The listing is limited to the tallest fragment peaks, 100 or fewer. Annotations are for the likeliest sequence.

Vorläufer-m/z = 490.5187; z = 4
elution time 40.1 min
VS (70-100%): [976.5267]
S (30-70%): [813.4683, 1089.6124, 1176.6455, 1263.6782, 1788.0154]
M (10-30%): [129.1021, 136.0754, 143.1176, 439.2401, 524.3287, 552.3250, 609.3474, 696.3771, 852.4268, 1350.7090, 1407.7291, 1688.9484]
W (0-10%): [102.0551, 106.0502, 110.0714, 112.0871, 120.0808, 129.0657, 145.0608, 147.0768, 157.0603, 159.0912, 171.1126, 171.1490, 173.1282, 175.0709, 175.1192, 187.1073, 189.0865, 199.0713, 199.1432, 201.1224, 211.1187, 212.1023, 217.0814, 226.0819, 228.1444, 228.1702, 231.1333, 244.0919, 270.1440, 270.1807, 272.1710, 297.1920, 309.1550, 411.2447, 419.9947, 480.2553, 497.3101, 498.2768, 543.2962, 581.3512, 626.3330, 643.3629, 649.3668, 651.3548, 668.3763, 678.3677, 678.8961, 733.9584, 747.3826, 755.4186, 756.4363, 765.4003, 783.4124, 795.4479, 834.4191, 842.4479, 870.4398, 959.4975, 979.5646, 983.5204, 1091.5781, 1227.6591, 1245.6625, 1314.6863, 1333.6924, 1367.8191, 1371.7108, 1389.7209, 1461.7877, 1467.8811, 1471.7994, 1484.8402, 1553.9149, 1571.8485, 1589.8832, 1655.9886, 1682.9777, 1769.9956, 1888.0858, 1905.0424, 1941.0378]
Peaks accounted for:
- imm R-NH3, 112.0871
- int(GA), 129.0657
- imm Y, 136.0754
- int(GL-CO), 143.1176
- int(GS), 145.0608
- int(SS-CO), 147.0768
- int(SS-H2O), 157.0603
- int(GL), 171.1126
- int(SL-CO), 173.1282
- int(SS), 175.0709
- y1, 175.1192
- int(SL), 201.1224
- b2-NH3, 211.1187
- int(PGG), 212.1023
- b2, 228.1444
- y2, 272.1710
- y3-NH3, 411.2447
- b5, 439.2401
- y9-NH3^2, 480.2553
- y4-NH3, 498.2768
- a6, 524.3287
- b6, 552.3250
- a7, 581.3512
- b7, 609.3474
- y6-NH3, 626.3330
- y6, 643.3629
- b8-H2O, 678.3677
- b8, 696.3771
- a9, 755.4186
- b9-H2O, 765.4003
- b9, 783.4124
- y8-H2O, 795.4479
- y8, 813.4683
- a10, 842.4479
- b10-H2O, 852.4268
- b10, 870.4398
- y9-NH3, 959.4975
- y9, 976.5267
- b11, 983.5204
- y10, 1089.6124
- y11, 1176.6455
- y12-H2O, 1245.6625
- y12, 1263.6782
- y13-NH3, 1333.6924
- y13, 1350.7090
- y14-H2O, 1389.7209
- y14, 1407.7291
Peptide: ARPGGLGSSSLYGLGASRPR
Confidence in the match: 0.99
Alternatives: n/a
Modified residues: none; Monoisotopic mass: 1958.0446 Da; Protein's organism: Homo sapiens; Observed mass: 1958.046 Da; Stretches of unproven order: A1-R2, P3-G5, G13-L14, G15-R18

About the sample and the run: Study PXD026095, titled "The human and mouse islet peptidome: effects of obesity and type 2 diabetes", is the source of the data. Species in the dataset: Homo sapiens and Mus musculus. Protease digestion: not performed. The mass spectrometer used for acquisition was Q Exactive.